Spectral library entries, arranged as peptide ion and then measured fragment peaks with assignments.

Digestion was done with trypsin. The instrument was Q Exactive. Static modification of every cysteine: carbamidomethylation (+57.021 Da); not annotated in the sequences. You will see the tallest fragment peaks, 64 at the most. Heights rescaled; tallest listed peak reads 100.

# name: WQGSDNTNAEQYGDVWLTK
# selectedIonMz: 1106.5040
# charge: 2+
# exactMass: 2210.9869
                M/Z  Relative intensity                 Ion
            101.071                   3               imm Q
            115.055                   2
            117.058                   2
            129.103                  14               y1-18
            130.065                  15
            130.087                   8               y1-17
            132.081                  10
            136.076                   8               imm Y
            147.113                  13                  y1
            159.092                 100               imm W
            170.060                  40
            181.061                   5
            186.088                   5         internal QG
            204.114                  21
            215.118                   6
            215.139                   3         internal LT
            216.099                   4         internal NT
            224.068                   2
            225.103                   3
            230.078                   2         internal DN
            230.150                   7               y2-18
            248.161                  37                  y2
            272.175                   5      internal WL-28
            286.155                   5         internal VW
            287.153                   3                  a2
            298.119                  28               b2-17
            300.171                   2         internal WL
            315.146                  12                  b2
            329.145                   2        internal AEQ
            336.120                   7        internal YGD
            338.114                   4
            343.236                   2               y3-18
            361.246                  22                  y3
            372.168                   3                  b3
            373.167                  15
            401.221                   2        internal WLT
            443.615                   3
            447.153                   3
            546.218                   2
            547.326                  29                  y4
            554.191                   2
            563.241                   2
            575.212                   2
            586.215                   2
            646.393                  15                  y5
            654.215                   2
            671.249                   3               b6-17
            732.295                   2
            754.270                   2
            771.301                   2               b7-18
            772.287                   5               b7-17
            818.297                   2
            818.441                  19                  y7
            860.342                   2
            981.500                  12                  y8
            992.453                   2
           1092.526                   2               y9-17
           1239.610                   3
           1309.622                   2                 y11
           1310.648                   3
           1312.045                   2
           1423.672                   4                 y12
           1849.777                   2
           2188.028                   2
Confidence: confident, 99%